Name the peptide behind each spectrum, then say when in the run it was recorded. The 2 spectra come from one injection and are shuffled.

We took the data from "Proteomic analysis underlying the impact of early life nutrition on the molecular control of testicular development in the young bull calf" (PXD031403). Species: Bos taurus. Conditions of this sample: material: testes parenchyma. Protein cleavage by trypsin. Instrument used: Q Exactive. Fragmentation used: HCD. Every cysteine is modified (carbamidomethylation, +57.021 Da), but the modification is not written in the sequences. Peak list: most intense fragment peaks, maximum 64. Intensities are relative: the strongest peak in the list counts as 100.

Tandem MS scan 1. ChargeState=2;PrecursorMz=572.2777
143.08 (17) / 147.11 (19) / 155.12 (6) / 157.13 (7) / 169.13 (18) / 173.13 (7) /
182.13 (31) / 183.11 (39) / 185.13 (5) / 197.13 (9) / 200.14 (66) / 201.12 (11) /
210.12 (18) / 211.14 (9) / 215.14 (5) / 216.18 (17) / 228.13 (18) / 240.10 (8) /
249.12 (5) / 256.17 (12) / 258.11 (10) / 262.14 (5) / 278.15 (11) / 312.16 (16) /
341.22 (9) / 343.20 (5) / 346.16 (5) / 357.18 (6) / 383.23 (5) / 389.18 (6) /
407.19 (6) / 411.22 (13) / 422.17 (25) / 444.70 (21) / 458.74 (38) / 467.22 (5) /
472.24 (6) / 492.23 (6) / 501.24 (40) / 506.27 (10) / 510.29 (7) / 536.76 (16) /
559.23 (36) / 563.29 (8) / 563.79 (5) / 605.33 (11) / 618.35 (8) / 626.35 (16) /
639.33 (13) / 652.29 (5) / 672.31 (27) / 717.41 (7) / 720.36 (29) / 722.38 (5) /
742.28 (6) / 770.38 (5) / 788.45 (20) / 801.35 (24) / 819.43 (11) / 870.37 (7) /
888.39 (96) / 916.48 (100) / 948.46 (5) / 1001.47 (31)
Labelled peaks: 147.11 [y1 +K], 262.14 [y2 +D], 422.17 [y3 +C], 559.23 [y4 +H], 672.31 [y5 +L], 801.35 [y6 +E], 888.39 [y7 +S], 444.70 [y7++], 1001.47 [y8 +L], 501.24 [y8++], 536.76 [y9++ +A], 143.08 [b2 +AA], 256.17 [b3 +L], 343.20 [b4 +S], 472.24 [b5 +E], 722.38 [b7 +LH], 870.37 [y7-H2O], 492.23 [y8-H2O++], 467.22 [int. SELH]
First choice: AALSELHCDK
Est. probability: 99%
RT: 57.9 min

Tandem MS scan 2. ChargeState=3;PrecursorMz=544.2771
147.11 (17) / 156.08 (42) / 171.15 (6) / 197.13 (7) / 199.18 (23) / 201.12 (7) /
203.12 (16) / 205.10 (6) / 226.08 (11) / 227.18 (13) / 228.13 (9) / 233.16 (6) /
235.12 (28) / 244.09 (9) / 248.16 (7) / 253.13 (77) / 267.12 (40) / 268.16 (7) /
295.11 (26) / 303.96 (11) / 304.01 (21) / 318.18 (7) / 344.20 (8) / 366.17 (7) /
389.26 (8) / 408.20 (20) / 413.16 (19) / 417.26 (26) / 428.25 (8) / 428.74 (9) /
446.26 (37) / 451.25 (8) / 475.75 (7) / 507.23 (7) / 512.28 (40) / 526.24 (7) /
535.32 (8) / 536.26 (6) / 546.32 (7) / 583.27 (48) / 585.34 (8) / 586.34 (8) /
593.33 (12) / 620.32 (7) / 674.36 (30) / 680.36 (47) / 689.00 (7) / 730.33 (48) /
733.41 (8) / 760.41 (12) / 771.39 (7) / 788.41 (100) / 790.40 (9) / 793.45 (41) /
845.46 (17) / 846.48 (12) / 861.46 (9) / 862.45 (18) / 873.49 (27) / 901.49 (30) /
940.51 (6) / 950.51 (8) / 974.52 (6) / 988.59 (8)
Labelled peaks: 156.08 [y1 +H], 253.13 [y2 +P], 413.16 [y3 +C], 526.24 [y4 +I], 583.27 [y5 +G], 730.33 [y6 +F], 417.26 [b3 +RFI], 674.36 [b5 +QE], 788.41 [b6 +N], 901.49 [b7 +I], 451.25 [b7++], 235.12 [y2-H2O], 771.39 [b6-NH3], 389.26 [a3], 760.41 [a6], 873.49 [a7], 318.18 [int. IFG]
First choice: RFIQENIFGICPH
Est. probability: 99%
RT: 78.1 min